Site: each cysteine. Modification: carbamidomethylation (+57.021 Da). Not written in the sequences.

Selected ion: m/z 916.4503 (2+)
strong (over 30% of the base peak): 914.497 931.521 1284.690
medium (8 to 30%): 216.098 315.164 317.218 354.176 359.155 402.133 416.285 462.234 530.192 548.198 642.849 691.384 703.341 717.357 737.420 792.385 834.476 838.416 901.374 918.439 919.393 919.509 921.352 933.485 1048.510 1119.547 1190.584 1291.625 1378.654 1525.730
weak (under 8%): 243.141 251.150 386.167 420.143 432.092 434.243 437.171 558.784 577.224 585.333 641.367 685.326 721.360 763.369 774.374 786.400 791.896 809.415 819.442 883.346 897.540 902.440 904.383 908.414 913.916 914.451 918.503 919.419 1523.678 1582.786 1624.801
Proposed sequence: (ac)-M(ox)ETQPQQPPPPPVAEK
ID confidence: 0.90
Formula: C80H126N20O27S
Mass error: +2.1 ppm
Backbone bonds with an ion: 5 of 15
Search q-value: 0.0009
Precursor neutral mass: 1830.886 Da
Fragment matches: 737.420 is y7, 834.476 is y8 +P, 931.521 is y9 +P, 1284.690 is y12 +PQQ, 642.849 is y12++, 420.143 is b3 +(ac)-M(ox)ET, 548.198 is b4 +Q, 901.374 is b7 +PQQ, 914.497 is y9-NH3, 1624.801 is y15-H2O, 402.133 is b3-H2O, 530.192 is b4-H2O, 883.346 is b7-H2O, 354.176 is QPQ internal, 359.155 is ETQ internal

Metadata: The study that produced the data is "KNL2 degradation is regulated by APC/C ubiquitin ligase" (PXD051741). This one is from Arabidopsis thaliana. Experimental condition: extract: IgG bead affinity purification, in-gel tryptic digest. The proteins underwent trypsin digestion. Acquisition was done on maXis.